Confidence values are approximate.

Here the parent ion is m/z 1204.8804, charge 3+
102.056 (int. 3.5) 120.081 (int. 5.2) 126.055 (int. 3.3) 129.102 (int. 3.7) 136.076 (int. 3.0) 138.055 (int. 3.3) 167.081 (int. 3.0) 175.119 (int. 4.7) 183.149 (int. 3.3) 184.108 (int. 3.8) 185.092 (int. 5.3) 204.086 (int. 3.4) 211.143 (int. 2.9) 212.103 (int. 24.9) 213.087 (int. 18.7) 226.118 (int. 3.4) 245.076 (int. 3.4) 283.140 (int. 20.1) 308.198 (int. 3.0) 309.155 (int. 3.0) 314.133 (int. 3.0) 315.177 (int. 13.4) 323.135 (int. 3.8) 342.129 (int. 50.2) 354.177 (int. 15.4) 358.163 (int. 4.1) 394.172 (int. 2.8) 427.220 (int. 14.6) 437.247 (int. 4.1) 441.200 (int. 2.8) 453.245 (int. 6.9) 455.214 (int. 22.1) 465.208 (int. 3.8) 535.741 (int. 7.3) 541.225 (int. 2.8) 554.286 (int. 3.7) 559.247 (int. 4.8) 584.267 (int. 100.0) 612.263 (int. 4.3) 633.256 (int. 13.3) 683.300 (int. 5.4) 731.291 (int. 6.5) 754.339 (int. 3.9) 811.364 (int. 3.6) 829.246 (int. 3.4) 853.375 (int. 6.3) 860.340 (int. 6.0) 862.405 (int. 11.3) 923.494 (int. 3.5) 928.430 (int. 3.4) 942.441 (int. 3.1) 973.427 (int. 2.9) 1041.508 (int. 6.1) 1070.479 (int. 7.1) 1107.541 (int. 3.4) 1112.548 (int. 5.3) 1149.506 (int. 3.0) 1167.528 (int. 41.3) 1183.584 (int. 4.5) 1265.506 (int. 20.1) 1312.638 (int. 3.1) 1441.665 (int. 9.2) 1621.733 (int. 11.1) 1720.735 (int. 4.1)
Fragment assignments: 175.119 is y1, 1265.506 is y11, 633.256 is y11 2+, 942.441 is b9, 1041.508 is b10, 1112.548 is b11, 1183.584 is b12, 1312.638 is b13, 1441.665 is b14, 315.177 is y3-H3PO4, 559.247 is y5-H3PO4, 731.291 is y7-H3PO4, 860.340 is y8-H3PO4, 973.427 is y9-H3PO4, 1070.479 is y10-H3PO4, 535.741 is y10-H3PO4 2+, 1167.528 is y11-H3PO4, 584.267 is y11-H3PO4 2+, 1621.733 is y15-H3PO4, 811.364 is y15-H3PO4 2+, 183.149 is internal IP-CO, 184.108 is internal PN-CO, 185.092 is internal PD-CO, 211.143 is internal IP, 212.103 is internal PN, 213.087 is internal PD, 245.076 is internal DE, 283.140 is internal PNA, 308.198 is internal IPP, 342.129 is internal PDE, 354.177 is internal PNAA, 358.163 is internal IDE, 441.200 is internal VPDE, 453.245 is internal PNAAV, 455.214 is internal PDEI, 102.056 is immonium E
Likeliest peptide: LGLGIDEDEVAAEEPNAAVPDEIPPLEGDEDAS(ph)R, probability 90%
Mods: phosphorylation on S33; Molecular formula: C149H235N38O64P; Calculated monoisotopic mass: 3611.6040 Da; Share of listed intensity explained: 79%; Bonds covered: 8 of 33; From protein: Heat shock protein HSP 90-beta (HSP90AB1, P08238); Position in protein: 686-719; Taxon: Homo sapiens; Order not shown by the fragments: L1-E9, P15-I23, P24-S33

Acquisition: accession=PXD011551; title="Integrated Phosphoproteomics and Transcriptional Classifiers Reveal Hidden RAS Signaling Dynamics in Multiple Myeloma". Organism: Homo sapiens. Conditions of this sample: health: multiple myeloma; strain: AMO-1; extract: phosphopeptide enrichment (Fe3+-IMAC). Proteins were digested with trypsin. Spectra from Q Exactive Plus, fragmentation method HCD.